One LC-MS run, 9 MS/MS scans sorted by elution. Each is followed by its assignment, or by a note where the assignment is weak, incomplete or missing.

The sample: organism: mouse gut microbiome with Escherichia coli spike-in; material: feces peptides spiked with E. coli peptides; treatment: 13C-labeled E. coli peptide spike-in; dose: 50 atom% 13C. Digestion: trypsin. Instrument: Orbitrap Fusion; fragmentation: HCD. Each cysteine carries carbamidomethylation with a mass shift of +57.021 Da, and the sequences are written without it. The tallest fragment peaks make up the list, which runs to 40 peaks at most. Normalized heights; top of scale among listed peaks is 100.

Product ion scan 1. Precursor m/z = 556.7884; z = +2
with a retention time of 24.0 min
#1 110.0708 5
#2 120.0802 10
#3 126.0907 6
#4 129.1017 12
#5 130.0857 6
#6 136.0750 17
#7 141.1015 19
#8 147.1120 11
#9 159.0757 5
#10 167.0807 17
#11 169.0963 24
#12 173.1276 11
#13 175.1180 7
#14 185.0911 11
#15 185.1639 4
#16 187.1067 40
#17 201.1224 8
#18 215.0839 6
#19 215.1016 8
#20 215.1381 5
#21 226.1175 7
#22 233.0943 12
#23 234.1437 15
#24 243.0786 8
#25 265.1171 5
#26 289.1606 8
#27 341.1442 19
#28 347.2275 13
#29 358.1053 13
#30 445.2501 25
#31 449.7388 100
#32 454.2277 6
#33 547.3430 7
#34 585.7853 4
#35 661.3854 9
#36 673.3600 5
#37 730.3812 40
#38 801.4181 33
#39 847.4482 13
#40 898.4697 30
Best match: DVPAGDIGVGGR
Confidence: high, 99%
Annotation:
#1 110.0708 5 (?)
#2 120.0802 10 (?)
#3 126.0907 6 (?)
#4 129.1017 12 (?)
#5 130.0857 6 (?)
#6 136.0750 17 (?)
#7 141.1015 19 (internal PA-CO)
#8 147.1120 11 (?)
#9 159.0757 5 (?)
#10 167.0807 17 (?)
#11 169.0963 24 (internal PA)
#12 173.1276 11 (?)
#13 175.1180 7 (y1)
#14 185.0911 11 (?)
#15 185.1639 4 (?)
#16 187.1067 40 (a2)
#17 201.1224 8 (?)
#18 215.0839 6 (?)
#19 215.1016 8 (b2)
#20 215.1381 5 (?)
#21 226.1175 7 (internal PAG)
#22 233.0943 12 (?)
#23 234.1437 15 (?)
#24 243.0786 8 (?)
#25 265.1171 5 (?)
#26 289.1606 8 (y3)
#27 341.1442 19 (internal PAGD)
#28 347.2275 13 (?)
#29 358.1053 13 (?)
#30 445.2501 25 (y5)
#31 449.7388 100 (y10^2)
#32 454.2277 6 (internal PAGDI)
#33 547.3430 7 (?)
#34 585.7853 4 (?)
#35 661.3854 9 (?)
#36 673.3600 5 (y7)
#37 730.3812 40 (y8)
#38 801.4181 33 (y9)
#39 847.4482 13 (?)
#40 898.4697 30 (y10)

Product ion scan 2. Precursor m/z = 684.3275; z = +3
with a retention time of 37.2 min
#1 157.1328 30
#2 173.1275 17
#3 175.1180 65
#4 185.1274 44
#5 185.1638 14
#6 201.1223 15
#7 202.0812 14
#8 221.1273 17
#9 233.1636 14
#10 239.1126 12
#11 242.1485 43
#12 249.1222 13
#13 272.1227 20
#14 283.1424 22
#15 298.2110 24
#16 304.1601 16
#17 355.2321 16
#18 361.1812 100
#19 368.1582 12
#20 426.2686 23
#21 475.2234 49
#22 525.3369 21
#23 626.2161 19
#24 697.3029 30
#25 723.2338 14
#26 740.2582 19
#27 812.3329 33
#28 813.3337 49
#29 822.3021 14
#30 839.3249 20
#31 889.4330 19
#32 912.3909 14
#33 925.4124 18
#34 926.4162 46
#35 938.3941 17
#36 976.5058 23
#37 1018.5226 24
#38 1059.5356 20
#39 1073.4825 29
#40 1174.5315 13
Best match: HPNYNANTYNNDIM[Oxidation]LIK
Confidence: low, 60%
Annotation:
#1 157.1328 30 (?)
#2 173.1275 17 (?)
#3 175.1180 65 (?)
#4 185.1274 44 (?)
#5 185.1638 14 (?)
#6 201.1223 15 (?)
#7 202.0812 14 (?)
#8 221.1273 17 (?)
#9 233.1636 14 (?)
#10 239.1126 12 (?)
#11 242.1485 43 (?)
#12 249.1222 13 (?)
#13 272.1227 20 (?)
#14 283.1424 22 (?)
#15 298.2110 24 (?)
#16 304.1601 16 (?)
#17 355.2321 16 (?)
#18 361.1812 100 (?)
#19 368.1582 12 (?)
#20 426.2686 23 (?)
#21 475.2234 49 (?)
#22 525.3369 21 (?)
#23 626.2161 19 (?)
#24 697.3029 30 (b6)
#25 723.2338 14 (?)
#26 740.2582 19 (?)
#27 812.3329 33 (?)
#28 813.3337 49 (?)
#29 822.3021 14 (?)
#30 839.3249 20 (?)
#31 889.4330 19 (?)
#32 912.3909 14 (b8)
#33 925.4124 18 (?)
#34 926.4162 46 (?)
#35 938.3941 17 (?)
#36 976.5058 23 (y8)
#37 1018.5226 24 (?)
#38 1059.5356 20 (?)
#39 1073.4825 29 (?)
#40 1174.5315 13 (?)

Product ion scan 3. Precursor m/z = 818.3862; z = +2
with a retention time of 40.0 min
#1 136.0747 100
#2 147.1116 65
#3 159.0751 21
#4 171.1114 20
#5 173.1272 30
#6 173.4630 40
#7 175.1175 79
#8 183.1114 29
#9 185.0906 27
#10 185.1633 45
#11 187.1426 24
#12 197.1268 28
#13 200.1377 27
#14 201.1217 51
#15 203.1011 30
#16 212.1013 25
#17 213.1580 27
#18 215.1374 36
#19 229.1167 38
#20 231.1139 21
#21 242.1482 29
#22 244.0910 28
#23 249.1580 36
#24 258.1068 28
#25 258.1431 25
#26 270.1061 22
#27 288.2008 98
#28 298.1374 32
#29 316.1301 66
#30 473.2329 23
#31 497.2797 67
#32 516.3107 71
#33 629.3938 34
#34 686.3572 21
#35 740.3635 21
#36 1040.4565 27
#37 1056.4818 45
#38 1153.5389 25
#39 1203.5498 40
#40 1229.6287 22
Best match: TTMVFGQMNEPPGAR
Confidence: fairly high, 90%
Annotation:
#1 136.0747 100 (?)
#2 147.1116 65 (?)
#3 159.0751 21 (?)
#4 171.1114 20 (?)
#5 173.1272 30 (?)
#6 173.4630 40 (?)
#7 175.1175 79 (y1)
#8 183.1114 29 (?)
#9 185.0906 27 (b2-H2O)
#10 185.1633 45 (?)
#11 187.1426 24 (?)
#12 197.1268 28 (?)
#13 200.1377 27 (?)
#14 201.1217 51 (?)
#15 203.1011 30 (b2)
#16 212.1013 25 (?)
#17 213.1580 27 (?)
#18 215.1374 36 (?)
#19 229.1167 38 (?)
#20 231.1139 21 (?)
#21 242.1482 29 (?)
#22 244.0910 28 (?)
#23 249.1580 36 (?)
#24 258.1068 28 (?)
#25 258.1431 25 (?)
#26 270.1061 22 (?)
#27 288.2008 98 (?)
#28 298.1374 32 (?)
#29 316.1301 66 (b3-H2O)
#30 473.2329 23 (?)
#31 497.2797 67 (y5)
#32 516.3107 71 (?)
#33 629.3938 34 (?)
#34 686.3572 21 (?)
#35 740.3635 21 (y7)
#36 1040.4565 27 (?)
#37 1056.4818 45 (y10)
#38 1153.5389 25 (?)
#39 1203.5498 40 (y11)
#40 1229.6287 22 (?)

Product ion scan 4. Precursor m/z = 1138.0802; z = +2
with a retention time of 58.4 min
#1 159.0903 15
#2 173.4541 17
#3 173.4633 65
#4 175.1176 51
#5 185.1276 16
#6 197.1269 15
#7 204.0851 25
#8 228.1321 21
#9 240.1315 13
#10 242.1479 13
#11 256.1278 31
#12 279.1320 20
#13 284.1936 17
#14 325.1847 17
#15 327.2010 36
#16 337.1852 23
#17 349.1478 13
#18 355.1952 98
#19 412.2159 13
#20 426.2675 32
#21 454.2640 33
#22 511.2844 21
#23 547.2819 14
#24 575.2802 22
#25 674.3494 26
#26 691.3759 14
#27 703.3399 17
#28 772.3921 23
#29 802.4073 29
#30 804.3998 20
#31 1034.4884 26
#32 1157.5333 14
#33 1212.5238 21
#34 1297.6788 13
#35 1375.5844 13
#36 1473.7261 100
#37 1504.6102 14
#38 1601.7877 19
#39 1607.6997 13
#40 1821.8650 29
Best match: VPSAVGYQPTLATEMGQLQER
Confidence: fairly high, 90%
Annotation:
#1 159.0903 15 (?)
#2 173.4541 17 (?)
#3 173.4633 65 (?)
#4 175.1176 51 (y1)
#5 185.1276 16 (internal LA)
#6 197.1269 15 (b2)
#7 204.0851 25 (?)
#8 228.1321 21 (internal AVG)
#9 240.1315 13 (?)
#10 242.1479 13 (internal QL)
#11 256.1278 31 (internal PSA)
#12 279.1320 20 (?)
#13 284.1936 17 (?)
#14 325.1847 17 (?)
#15 327.2010 36 (a4)
#16 337.1852 23 (b4-H2O)
#17 349.1478 13 (internal GYQ)
#18 355.1952 98 (b4)
#19 412.2159 13 (internal PSAVG)
#20 426.2675 32 (a5)
#21 454.2640 33 (b5)
#22 511.2844 21 (b6)
#23 547.2819 14 (?)
#24 575.2802 22 (internal PSAVGY)
#25 674.3494 26 (b7)
#26 691.3759 14 (?)
#27 703.3399 17 (?)
#28 772.3921 23 (?)
#29 802.4073 29 (b8)
#30 804.3998 20 (?)
#31 1034.4884 26 (?)
#32 1157.5333 14 (?)
#33 1212.5238 21 (?)
#34 1297.6788 13 (?)
#35 1375.5844 13 (?)
#36 1473.7261 100 (y13)
#37 1504.6102 14 (?)
#38 1601.7877 19 (y14)
#39 1607.6997 13 (?)
#40 1821.8650 29 (y16)

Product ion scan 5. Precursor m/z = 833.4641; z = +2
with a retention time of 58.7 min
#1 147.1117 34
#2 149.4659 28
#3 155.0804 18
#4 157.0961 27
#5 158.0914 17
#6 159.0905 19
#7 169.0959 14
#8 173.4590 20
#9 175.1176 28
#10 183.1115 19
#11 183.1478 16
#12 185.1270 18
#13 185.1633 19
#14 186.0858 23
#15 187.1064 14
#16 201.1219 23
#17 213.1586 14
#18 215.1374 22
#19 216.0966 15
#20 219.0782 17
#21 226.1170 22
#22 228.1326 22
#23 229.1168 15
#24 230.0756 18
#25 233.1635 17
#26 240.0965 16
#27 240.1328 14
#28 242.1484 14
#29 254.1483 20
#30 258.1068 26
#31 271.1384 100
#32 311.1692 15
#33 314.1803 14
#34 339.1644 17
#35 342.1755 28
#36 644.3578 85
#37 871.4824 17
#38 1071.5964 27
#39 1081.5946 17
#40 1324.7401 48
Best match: GVNAPGVSINLPGITEK
Confidence: fairly high, 90%
Annotation:
#1 147.1117 34 (y1)
#2 149.4659 28 (?)
#3 155.0804 18 (?)
#4 157.0961 27 (b2)
#5 158.0914 17 (?)
#6 159.0905 19 (?)
#7 169.0959 14 (?)
#8 173.4590 20 (?)
#9 175.1176 28 (?)
#10 183.1115 19 (?)
#11 183.1478 16 (?)
#12 185.1270 18 (?)
#13 185.1633 19 (?)
#14 186.0858 23 (?)
#15 187.1064 14 (?)
#16 201.1219 23 (?)
#17 213.1586 14 (?)
#18 215.1374 22 (?)
#19 216.0966 15 (?)
#20 219.0782 17 (?)
#21 226.1170 22 (internal APG)
#22 228.1326 22 (?)
#23 229.1168 15 (?)
#24 230.0756 18 (?)
#25 233.1635 17 (?)
#26 240.0965 16 (?)
#27 240.1328 14 (?)
#28 242.1484 14 (?)
#29 254.1483 20 (internal PGV)
#30 258.1068 26 (?)
#31 271.1384 100 (b3)
#32 311.1692 15 (?)
#33 314.1803 14 (a4)
#34 339.1644 17 (?)
#35 342.1755 28 (b4)
#36 644.3578 85 (y6)
#37 871.4824 17 (y8)
#38 1071.5964 27 (y10)
#39 1081.5946 17 (?)
#40 1324.7401 48 (y13)

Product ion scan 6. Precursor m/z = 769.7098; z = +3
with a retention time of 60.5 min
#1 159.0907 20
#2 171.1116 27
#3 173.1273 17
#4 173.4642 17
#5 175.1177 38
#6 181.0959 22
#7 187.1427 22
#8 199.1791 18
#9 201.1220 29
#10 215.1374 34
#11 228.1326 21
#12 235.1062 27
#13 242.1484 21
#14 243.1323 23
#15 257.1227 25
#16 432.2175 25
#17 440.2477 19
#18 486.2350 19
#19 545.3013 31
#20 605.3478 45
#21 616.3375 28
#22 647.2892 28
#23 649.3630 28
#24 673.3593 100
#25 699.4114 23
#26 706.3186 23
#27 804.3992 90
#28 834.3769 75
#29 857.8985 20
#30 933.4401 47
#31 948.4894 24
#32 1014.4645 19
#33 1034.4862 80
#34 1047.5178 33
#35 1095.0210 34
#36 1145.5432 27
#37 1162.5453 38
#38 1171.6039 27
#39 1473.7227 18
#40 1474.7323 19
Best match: MPSAVGYQPTLQTEMGALQER
Confidence: high, 99%
Annotation:
#1 159.0907 20 (?)
#2 171.1116 27 (internal AV)
#3 173.1273 17 (?)
#4 173.4642 17 (?)
#5 175.1177 38 (y1)
#6 181.0959 22 (?)
#7 187.1427 22 (internal TL-CO)
#8 199.1791 18 (?)
#9 201.1220 29 (?)
#10 215.1374 34 (internal TL)
#11 228.1326 21 (internal AVG)
#12 235.1062 27 (?)
#13 242.1484 21 (internal LQ)
#14 243.1323 23 (?)
#15 257.1227 25 (?)
#16 432.2175 25 (y3)
#17 440.2477 19 (internal QPTL)
#18 486.2350 19 (b5)
#19 545.3013 31 (y4)
#20 605.3478 45 (?)
#21 616.3375 28 (y5)
#22 647.2892 28 (?)
#23 649.3630 28 (?)
#24 673.3593 100 (y6)
#25 699.4114 23 (?)
#26 706.3186 23 (b7)
#27 804.3992 90 (y7)
#28 834.3769 75 (b8)
#29 857.8985 20 (?)
#30 933.4401 47 (y8)
#31 948.4894 24 (?)
#32 1014.4645 19 (b10-H2O)
#33 1034.4862 80 (y9)
#34 1047.5178 33 (?)
#35 1095.0210 34 (?)
#36 1145.5432 27 (?)
#37 1162.5453 38 (y10)
#38 1171.6039 27 (?)
#39 1473.7227 18 (y13)
#40 1474.7323 19 (y13 isotope)

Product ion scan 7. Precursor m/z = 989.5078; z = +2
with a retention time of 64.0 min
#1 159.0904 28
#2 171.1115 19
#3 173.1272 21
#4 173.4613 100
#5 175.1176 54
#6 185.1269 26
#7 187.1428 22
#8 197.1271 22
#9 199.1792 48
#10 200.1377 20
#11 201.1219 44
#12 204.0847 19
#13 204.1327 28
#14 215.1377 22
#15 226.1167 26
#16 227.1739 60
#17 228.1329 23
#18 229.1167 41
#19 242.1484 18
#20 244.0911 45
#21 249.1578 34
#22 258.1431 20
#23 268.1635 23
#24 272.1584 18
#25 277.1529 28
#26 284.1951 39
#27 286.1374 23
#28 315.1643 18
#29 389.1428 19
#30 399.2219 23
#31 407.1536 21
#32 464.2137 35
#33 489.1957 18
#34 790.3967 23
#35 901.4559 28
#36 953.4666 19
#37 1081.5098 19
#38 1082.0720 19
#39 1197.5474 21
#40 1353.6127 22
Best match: IIGIDLGTTNSCVAVMEGK
Confidence: fairly high, 90%
Annotation:
#1 159.0904 28 (?)
#2 171.1115 19 (?)
#3 173.1272 21 (?)
#4 173.4613 100 (?)
#5 175.1176 54 (?)
#6 185.1269 26 (?)
#7 187.1428 22 (?)
#8 197.1271 22 (?)
#9 199.1792 48 (a2)
#10 200.1377 20 (?)
#11 201.1219 44 (?)
#12 204.0847 19 (?)
#13 204.1327 28 (y2)
#14 215.1377 22 (?)
#15 226.1167 26 (?)
#16 227.1739 60 (b2)
#17 228.1329 23 (?)
#18 229.1167 41 (?)
#19 242.1484 18 (?)
#20 244.0911 45 (?)
#21 249.1578 34 (?)
#22 258.1431 20 (?)
#23 268.1635 23 (?)
#24 272.1584 18 (internal LGT)
#25 277.1529 28 (?)
#26 284.1951 39 (b3)
#27 286.1374 23 (internal GID)
#28 315.1643 18 (y3-H2O)
#29 389.1428 19 (?)
#30 399.2219 23 (internal IGID)
#31 407.1536 21 (?)
#32 464.2137 35 (y4)
#33 489.1957 18 (?)
#34 790.3967 23 (?)
#35 901.4559 28 (?)
#36 953.4666 19 (?)
#37 1081.5098 19 (?)
#38 1082.0720 19 (?)
#39 1197.5474 21 (?)
#40 1353.6127 22 (y13)

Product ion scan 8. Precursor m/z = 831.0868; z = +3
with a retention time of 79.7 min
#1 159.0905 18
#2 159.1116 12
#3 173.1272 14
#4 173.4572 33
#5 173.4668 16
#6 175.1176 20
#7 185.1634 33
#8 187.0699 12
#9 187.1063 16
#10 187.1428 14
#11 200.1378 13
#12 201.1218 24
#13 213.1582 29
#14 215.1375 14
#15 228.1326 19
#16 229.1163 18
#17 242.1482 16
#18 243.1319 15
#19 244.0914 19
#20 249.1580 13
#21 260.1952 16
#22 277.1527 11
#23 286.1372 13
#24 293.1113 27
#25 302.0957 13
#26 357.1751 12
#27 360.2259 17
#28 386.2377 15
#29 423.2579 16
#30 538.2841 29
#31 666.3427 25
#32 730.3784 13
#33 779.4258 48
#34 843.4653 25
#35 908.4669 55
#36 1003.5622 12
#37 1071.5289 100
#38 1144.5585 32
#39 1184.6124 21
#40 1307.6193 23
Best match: VLFAGQNIGEDYLYELQDYLK
Confidence: high, 99%
Annotation:
#1 159.0905 18 (?)
#2 159.1116 12 (?)
#3 173.1272 14 (?)
#4 173.4572 33 (?)
#5 173.4668 16 (?)
#6 175.1176 20 (?)
#7 185.1634 33 (a2)
#8 187.0699 12 (internal GE)
#9 187.1063 16 (?)
#10 187.1428 14 (?)
#11 200.1378 13 (internal NI-CO)
#12 201.1218 24 (?)
#13 213.1582 29 (b2)
#14 215.1375 14 (internal EL-CO)
#15 228.1326 19 (internal NI)
#16 229.1163 18 (?)
#17 242.1482 16 (internal LQ)
#18 243.1319 15 (internal EL)
#19 244.0914 19 (internal QD)
#20 249.1580 13 (internal YL-CO)
#21 260.1952 16 (y2)
#22 277.1527 11 (internal YL)
#23 286.1372 13 (?)
#24 293.1113 27 (internal YE)
#25 302.0957 13 (internal GED)
#26 357.1751 12 (internal LQD)
#27 360.2259 17 (b3)
#28 386.2377 15 (?)
#29 423.2579 16 (y3)
#30 538.2841 29 (y4)
#31 666.3427 25 (y5)
#32 730.3784 13 (b7)
#33 779.4258 48 (y6)
#34 843.4653 25 (b8)
#35 908.4669 55 (y7)
#36 1003.5622 12 (?)
#37 1071.5289 100 (y8)
#38 1144.5585 32 (b11)
#39 1184.6124 21 (y9)
#40 1307.6193 23 (b12)

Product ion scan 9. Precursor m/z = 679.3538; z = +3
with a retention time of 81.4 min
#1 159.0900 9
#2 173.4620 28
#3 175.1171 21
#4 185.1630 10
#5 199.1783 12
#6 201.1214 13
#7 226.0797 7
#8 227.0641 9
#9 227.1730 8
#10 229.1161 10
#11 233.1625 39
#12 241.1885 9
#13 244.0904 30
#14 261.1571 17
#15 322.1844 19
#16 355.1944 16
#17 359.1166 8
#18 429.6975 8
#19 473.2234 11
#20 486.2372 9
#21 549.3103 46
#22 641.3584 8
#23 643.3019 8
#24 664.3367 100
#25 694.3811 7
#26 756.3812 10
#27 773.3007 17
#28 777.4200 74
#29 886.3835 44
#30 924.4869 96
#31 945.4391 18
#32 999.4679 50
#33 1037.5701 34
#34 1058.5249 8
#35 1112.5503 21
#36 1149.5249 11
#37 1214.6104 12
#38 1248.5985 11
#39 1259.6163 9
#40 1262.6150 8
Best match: DQDGGGKDILLFIDNIFR
Confidence: high, 99%
Annotation:
#1 159.0900 9 (?)
#2 173.4620 28 (?)
#3 175.1171 21 (y1)
#4 185.1630 10 (?)
#5 199.1783 12 (internal IL-CO)
#6 201.1214 13 (internal DI-CO)
#7 226.0797 7 (b2-H2O)
#8 227.0641 9 (b2-NH3)
#9 227.1730 8 (internal IL)
#10 229.1161 10 (internal DI)
#11 233.1625 39 (internal LF-CO)
#12 241.1885 9 (?)
#13 244.0904 30 (b2)
#14 261.1571 17 (internal LF)
#15 322.1844 19 (y2)
#16 355.1944 16 (?)
#17 359.1166 8 (b3)
#18 429.6975 8 (?)
#19 473.2234 11 (?)
#20 486.2372 9 (?)
#21 549.3103 46 (y4)
#22 641.3584 8 (?)
#23 643.3019 8 (?)
#24 664.3367 100 (y5)
#25 694.3811 7 (?)
#26 756.3812 10 (?)
#27 773.3007 17 (b8)
#28 777.4200 74 (y6)
#29 886.3835 44 (b9)
#30 924.4869 96 (y7)
#31 945.4391 18 (?)
#32 999.4679 50 (b10)
#33 1037.5701 34 (y8)
#34 1058.5249 8 (?)
#35 1112.5503 21 (b11)
#36 1149.5249 11 (?)
#37 1214.6104 12 (?)
#38 1248.5985 11 (?)
#39 1259.6163 9 (b12)
#40 1262.6150 8 (?)